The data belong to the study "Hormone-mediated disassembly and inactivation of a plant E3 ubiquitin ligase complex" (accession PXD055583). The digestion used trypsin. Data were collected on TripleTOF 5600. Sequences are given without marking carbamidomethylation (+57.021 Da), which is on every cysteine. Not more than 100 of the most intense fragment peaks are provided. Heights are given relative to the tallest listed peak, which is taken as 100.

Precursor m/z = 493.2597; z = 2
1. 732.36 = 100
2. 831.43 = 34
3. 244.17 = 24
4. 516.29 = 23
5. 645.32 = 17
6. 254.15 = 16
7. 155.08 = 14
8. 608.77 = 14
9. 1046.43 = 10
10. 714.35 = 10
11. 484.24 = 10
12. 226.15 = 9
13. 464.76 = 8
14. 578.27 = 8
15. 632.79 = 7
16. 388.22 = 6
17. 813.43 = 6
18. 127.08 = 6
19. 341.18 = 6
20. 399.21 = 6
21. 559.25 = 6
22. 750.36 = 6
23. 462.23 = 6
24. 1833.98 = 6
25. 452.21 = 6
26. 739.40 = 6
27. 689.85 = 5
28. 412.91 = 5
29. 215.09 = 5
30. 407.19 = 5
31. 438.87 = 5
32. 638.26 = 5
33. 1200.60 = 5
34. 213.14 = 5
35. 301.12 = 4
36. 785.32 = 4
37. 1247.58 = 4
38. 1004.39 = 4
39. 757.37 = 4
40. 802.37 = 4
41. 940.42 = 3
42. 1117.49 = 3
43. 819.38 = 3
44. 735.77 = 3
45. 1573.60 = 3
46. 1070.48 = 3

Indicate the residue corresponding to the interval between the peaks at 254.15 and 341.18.
Observed 87.03, residue mass 87.03, matched to serine (S).

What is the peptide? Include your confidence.
1) GPVSEGAGSPK 0.99

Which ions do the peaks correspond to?
a2 at 127.08 | b2 at 155.08 | a3 at 226.15 | y2 at 244.17 | b3 at 254.15 | b4 at 341.18 | y4 at 388.22 | b5-H2O at 452.21 | precursor-H2O++ at 484.24 | y6 at 516.29 | y7 at 645.32 | y8-H2O at 714.35 | y8 at 732.36 | y9-H2O at 813.43 | y9 at 831.43

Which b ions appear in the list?
b2, b3 and b4.

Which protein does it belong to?
Guanine nucleotide exchange factor SPIKE 1 (SPK1, Q8SAB7), residues 1043 to 1053; number of other genes with the same peptide: 3.

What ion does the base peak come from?
Ion: y8. m/z: 732.36. Corresponds to the last 8 residues (SEGAGSPK), charge 1+.

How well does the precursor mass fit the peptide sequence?
With a calculated m/z of 493.2511, the error comes to +17.5 ppm.